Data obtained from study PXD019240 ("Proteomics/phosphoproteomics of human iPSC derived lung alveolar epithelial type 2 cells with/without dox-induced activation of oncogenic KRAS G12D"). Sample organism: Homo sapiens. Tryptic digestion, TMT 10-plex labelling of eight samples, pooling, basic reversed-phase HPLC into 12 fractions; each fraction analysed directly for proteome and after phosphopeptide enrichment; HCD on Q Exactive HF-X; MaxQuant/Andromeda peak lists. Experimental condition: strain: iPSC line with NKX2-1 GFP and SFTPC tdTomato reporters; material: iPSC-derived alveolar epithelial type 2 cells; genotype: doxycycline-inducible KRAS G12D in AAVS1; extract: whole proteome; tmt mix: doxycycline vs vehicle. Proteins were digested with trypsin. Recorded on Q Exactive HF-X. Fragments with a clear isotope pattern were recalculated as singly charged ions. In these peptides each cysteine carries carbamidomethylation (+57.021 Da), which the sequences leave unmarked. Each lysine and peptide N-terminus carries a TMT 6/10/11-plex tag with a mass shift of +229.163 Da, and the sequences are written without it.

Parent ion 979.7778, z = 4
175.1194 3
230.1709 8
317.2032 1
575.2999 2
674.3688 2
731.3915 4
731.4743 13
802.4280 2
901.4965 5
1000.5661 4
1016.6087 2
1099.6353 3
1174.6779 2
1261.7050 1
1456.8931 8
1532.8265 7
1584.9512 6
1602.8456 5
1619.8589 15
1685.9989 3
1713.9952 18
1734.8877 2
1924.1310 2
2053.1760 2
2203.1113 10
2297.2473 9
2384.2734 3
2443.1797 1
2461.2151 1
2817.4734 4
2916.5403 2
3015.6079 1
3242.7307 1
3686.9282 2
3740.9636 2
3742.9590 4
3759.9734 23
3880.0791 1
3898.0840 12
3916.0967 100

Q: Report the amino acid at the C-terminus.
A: R, arginine.

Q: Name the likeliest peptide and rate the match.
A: SGGGSVGAVVVKQEPLEEDSPSSSSAGLDKAQR, probability 0.99

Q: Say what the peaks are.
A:
175.1194,y1 +R
731.4743,y4 +KAQ
1016.6087,y7 +GLD
1174.6779,y9 +SA
1261.7050,y10 +S
1532.8265,y13 +PSS
1619.8589,y14 +S
1734.8877,y15 +D
2203.1113,y19
2817.4734,y22 +KQE
2916.5403,y23 +V
3015.6079,y24 +V
3242.7307,y27 +GAV
317.2032,b1 +S
575.2999,b5
674.3688,b6 +V
731.3915,b7 +G
802.4280,b8 +A
901.4965,b9 +V
1000.5661,b10 +V
1099.6353,b11 +V
1456.8931,b12 +K
1584.9512,b13 +Q
1713.9952,b14 +E
1924.1310,b16 +PL
2053.1760,b17 +E
2297.2473,b19 +ED
2384.2734,b20 +S
1602.8456,y14-NH3
2443.1797,y21-NH3
1685.9989,a14
3916.0967,precursor
230.1709,cleaved tag

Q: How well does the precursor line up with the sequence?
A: Since the calculated m/z is 979.7771, the error works out to +0.7 ppm.